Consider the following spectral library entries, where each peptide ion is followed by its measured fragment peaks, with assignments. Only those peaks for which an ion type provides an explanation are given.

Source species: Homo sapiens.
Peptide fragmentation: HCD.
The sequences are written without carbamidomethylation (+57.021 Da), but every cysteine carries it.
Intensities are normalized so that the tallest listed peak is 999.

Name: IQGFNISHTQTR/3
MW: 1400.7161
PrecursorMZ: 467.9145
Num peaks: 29
110.072 141 imm(H)
120.082 376 imm(F)
175.120 216 y1
177.103 190 int. GF-CO
205.098 126 int. GF
225.125 103 b2-NH3
242.151 189 b2
262.120 91 int. FN
319.141 201 int. GFN
321.671 84 y5++
365.188 78 y6++
404.230 108 y3
421.730 79 y7++
470.241 62 y8-NH3++
478.753 168 y8++
505.274 388 y4
543.265 59 b5-NH3
552.289 65 y9++
552.789 71 y9++ iso1
571.787 97 y10-H2O++
580.796 452 y10++
635.821 222 y11-H2O++
636.315 456 y11-NH3++
642.332 405 y5
644.832 91 y11++
711.357 119 y6-H2O
729.366 999 y6
842.449 176 y7
956.498 184 y8
P(correct): 0.99

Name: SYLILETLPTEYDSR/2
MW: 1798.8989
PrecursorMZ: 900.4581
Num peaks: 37
136.077 52 imm(Y)
175.120 38 y1
199.182 56 int. LI-CO
223.109 171 a2
227.177 68 int. LI
243.136 26 int. LE
251.105 410 b2
262.153 237 y2
277.157 25 int. YL
326.173 32 int. LET-H2O
344.184 26 int. LET
346.179 65 b3-H2O
356.220 22 int. ILE
364.189 622 b3
377.181 28 y3
449.279 76 a4
459.263 82 b4-H2O
477.275 229 b4
540.246 64 y4
562.368 28 a5
572.350 43 b5-H2O
590.360 73 b5
719.408 23 b6
770.336 22 y6
802.440 71 b7-H2O
820.452 28 b7
849.379 28 y7-H2O
850.371 34 y7-NH3
867.391 999 y7
915.527 25 b8-H2O
980.476 215 y8
1081.525 341 y9
1192.557 63 y10-H2O
1210.569 339 y10
1305.642 30 y11-H2O
1323.654 348 y11
1436.738 78 y12
P(correct): 0.99

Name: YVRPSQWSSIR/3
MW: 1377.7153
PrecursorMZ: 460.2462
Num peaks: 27
112.087 50 imm(R-NH3)
136.076 999 imm(Y)
157.108 52 y1-H2O
158.093 53 y1-NH3
159.091 726 imm(W)
173.128 111 int. SI-CO
175.119 313 y1
201.123 49 int. SI
235.144 382 a2
263.139 61 b2
271.176 46 y2-NH3
288.202 59 y2
316.163 67 y5-NH3++
375.234 251 y3
419.239 107 b3
445.240 67 y4-NH3
462.266 606 y4
550.285 185 y9-NH3++
558.799 269 y9++
585.312 66 b5-H2O
599.819 181 y10-NH3++
603.324 108 b5
608.332 183 y10++
648.345 341 y5
703.388 133 a6
731.382 273 b6
759.377 51 y6-NH3
P(correct): 0.99

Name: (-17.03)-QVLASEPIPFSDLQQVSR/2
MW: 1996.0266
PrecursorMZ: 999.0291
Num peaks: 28
101.071 65 imm(Q)
120.081 125 imm(F)
175.119 234 y1
183.149 281 int. PI-CO
185.128 103 int. LA
211.144 180 int. PI
217.081 58 int. SE
227.102 67 int. EP
228.133 61 int. QV
245.128 52 y2-NH3
262.150 156 y2
296.197 91 a3
314.135 103 int. SEP
324.192 714 b3
367.236 59 a4
395.229 365 b4
447.189 55 int. PFSD
464.252 100 b5-H2O
482.263 55 b5
588.802 104 y10++
593.294 84 b6-H2O
617.337 55 y5
730.422 208 y6
845.443 75 y7
932.478 149 y8
1079.550 65 y9
1176.600 999 y10
1386.739 482 y12
P(correct): 0.99